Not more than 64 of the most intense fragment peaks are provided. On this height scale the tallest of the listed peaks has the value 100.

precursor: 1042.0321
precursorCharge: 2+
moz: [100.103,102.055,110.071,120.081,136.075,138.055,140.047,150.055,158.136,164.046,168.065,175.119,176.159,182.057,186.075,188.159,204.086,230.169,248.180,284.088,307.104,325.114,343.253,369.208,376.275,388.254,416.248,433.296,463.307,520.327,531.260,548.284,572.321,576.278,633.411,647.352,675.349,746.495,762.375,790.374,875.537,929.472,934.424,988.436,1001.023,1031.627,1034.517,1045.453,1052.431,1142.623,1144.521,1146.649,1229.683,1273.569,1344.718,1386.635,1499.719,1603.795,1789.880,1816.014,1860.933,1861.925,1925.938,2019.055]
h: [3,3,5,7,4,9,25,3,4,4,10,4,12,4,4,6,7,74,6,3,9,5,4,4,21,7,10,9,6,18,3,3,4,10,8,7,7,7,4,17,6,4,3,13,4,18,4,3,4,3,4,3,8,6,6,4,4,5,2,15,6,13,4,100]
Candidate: (tmt)-WC(cam)VDM(ox)DGVELLGSK(tmt)
ID confidence: 99%
Precursor error: -1.7 ppm
Bond coverage: 12 of 13
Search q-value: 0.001
Taxon: Nematostella vectensis
Precursor neutral mass: 2082.050 Da
Stretches of unproven order: G7-V8
Assigned peaks:
230.169 tag ion
376.275 y1
1031.627 y8
520.327 y3
790.374 b4
988.436 b6-CH4SO
416.248 b1
576.278 b2
1229.683 y10-CH4SO
633.411 y4
675.349 b3
388.254 a1
746.495 y5
647.352 y10²⁺
463.307 y2
875.537 y6
1273.569 b9-CH4SO
1344.718 y11-CH4SO
1144.521 b8-CH4SO
762.375 a4
1052.431 b6
1045.453 b7-CH4SO
548.284 a2
1146.649 y9
102.055 immonium E

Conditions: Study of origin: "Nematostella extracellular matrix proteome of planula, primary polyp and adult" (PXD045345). Sample: Nematostella vectensis. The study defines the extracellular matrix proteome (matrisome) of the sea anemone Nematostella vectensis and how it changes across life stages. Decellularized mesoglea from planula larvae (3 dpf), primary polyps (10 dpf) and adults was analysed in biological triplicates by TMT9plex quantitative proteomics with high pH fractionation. Enzyme used for proteolysis: trypsin. What were the spectra measured on? Q Exactive.